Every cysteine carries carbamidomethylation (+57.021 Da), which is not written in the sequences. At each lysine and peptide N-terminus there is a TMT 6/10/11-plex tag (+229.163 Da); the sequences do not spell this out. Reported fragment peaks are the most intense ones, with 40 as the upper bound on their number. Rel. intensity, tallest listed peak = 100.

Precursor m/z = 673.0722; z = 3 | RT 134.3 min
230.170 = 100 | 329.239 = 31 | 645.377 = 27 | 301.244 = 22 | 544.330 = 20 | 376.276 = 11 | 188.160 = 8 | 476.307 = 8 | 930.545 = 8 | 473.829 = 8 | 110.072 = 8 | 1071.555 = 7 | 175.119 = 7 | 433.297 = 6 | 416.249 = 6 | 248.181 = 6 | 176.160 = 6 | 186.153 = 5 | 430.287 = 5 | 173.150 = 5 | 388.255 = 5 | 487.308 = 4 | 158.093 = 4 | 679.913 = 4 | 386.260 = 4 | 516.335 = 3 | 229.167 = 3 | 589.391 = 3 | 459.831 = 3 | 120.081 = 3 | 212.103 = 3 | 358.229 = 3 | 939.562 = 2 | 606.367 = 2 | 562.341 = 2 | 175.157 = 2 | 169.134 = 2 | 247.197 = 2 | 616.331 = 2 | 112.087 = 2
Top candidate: VFIKPGSGNISINGR
Chance of being right: 0.90
Formula: C85[13C]8H155N23[15N]2O24
Precursor mass error: +3.1 ppm
Matched intensity: 55%
Bond coverage: 6 of 14
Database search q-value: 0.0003
Matched peaks:
175.119,y1
1071.555,y11
329.239,b1
476.307,b2
589.391,b3
473.829,b4++
679.913,b9++
158.093,y1-NH3
301.244,a1
112.087,immonium R-NH3
120.081,immonium F
230.170,intact tag

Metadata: The digesting enzyme was trypsin. Data were collected with HCD fragmentation on Q Exactive HF.